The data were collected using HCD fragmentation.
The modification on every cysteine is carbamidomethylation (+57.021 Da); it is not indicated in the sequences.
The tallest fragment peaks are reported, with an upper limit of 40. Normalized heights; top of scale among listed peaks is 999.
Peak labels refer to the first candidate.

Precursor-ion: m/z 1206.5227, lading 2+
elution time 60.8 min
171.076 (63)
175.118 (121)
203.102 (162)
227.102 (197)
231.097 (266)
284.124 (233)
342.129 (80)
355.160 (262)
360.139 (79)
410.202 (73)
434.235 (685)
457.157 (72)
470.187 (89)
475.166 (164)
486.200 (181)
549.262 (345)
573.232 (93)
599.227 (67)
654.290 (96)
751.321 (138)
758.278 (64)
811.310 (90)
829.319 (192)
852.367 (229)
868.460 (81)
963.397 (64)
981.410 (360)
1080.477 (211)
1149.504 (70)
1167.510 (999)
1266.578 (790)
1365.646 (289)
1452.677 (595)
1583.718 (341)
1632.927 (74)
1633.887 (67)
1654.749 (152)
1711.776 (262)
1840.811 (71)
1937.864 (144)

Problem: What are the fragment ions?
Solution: 1167.510 = y11; 1266.578 = y12; 434.235 = y4; 1452.677 = y14; 981.410 = y9; 549.262 = y5; 1583.718 = y15; 1365.646 = y13; 231.097 = b2; 355.160 = int. PEGA; 1711.776 = y17; 284.124 = int. PEG; 852.367 = y8; 1080.477 = y10; 227.102 = int. PE; 829.319 = b8; 486.200 = int. PEGAM; 475.166 = b4; 203.102 = a2; 1654.749 = y16; 1937.864 = y19; 751.321 = y7; 175.118 = y1; 573.232 = int. PEGAMS; 811.310 = b8-H2O; 342.129 = b3-H2O; 360.139 = b3; 457.157 = b4-H2O; 1840.811 = y18; 1149.504 = y11-H2O; 758.278 = b7; 963.397 = y9-H2O

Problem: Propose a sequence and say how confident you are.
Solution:
#1 TEEDPEGAMSVVSVETSDDGTTR (prob. 99%)